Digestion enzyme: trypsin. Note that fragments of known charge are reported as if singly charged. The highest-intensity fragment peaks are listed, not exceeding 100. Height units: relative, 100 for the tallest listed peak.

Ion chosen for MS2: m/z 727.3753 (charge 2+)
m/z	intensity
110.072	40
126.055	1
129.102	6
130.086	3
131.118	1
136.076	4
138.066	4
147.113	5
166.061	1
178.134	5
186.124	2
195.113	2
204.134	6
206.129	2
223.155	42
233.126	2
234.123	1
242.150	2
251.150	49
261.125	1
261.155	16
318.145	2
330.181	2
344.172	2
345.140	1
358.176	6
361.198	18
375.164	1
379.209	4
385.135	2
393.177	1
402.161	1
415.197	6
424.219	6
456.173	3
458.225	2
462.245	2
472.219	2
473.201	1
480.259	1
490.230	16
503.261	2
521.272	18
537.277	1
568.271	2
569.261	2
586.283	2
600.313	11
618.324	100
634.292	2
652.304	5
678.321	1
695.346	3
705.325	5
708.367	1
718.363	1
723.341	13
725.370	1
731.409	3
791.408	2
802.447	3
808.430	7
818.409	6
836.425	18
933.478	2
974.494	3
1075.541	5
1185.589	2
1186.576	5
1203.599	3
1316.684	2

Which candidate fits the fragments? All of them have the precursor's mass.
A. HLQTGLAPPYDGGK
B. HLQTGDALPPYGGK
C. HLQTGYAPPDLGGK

B = HLQTGDALPPYGGK.

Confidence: near certain
Assigned peaks: H immonium = 110.072, y1-18 = 129.102, y1-17 = 130.086, Y immonium = 136.076, y1 = 147.113, y2-18 = 186.124, int. PP = 195.113, y2 = 204.134, a2 = 223.155, int. PY-28 = 233.126, int. LQ = 242.150, b2 = 251.150, int. PY = 261.125, y3 = 261.155, int. PYG = 318.145, int. TGDA = 345.140, int. PPY = 358.176, b3-18 = 361.198, int. PYGG = 375.164, b3 = 379.209, int. QTGD = 402.161, int. PPYG = 415.197, y4 = 424.219, b4-18 = 462.245, int. PPYGG = 472.219, b4 = 480.259, y5 = 521.272, b5 = 537.277, y6 = 618.324, b6-18 = 634.292, b6 = 652.304, a7 = 695.346, b7-18 = 705.325, precursor-18(2+) = 718.363, b7 = 723.341, y7 = 731.409, y8 = 802.447, a8 = 808.430, b8-18 = 818.409, b8 = 836.425, b9 = 933.478, y10 = 974.494, y11 = 1075.541, y12-18 = 1185.589, y12-17 = 1186.576, y12 = 1203.599, y13 = 1316.684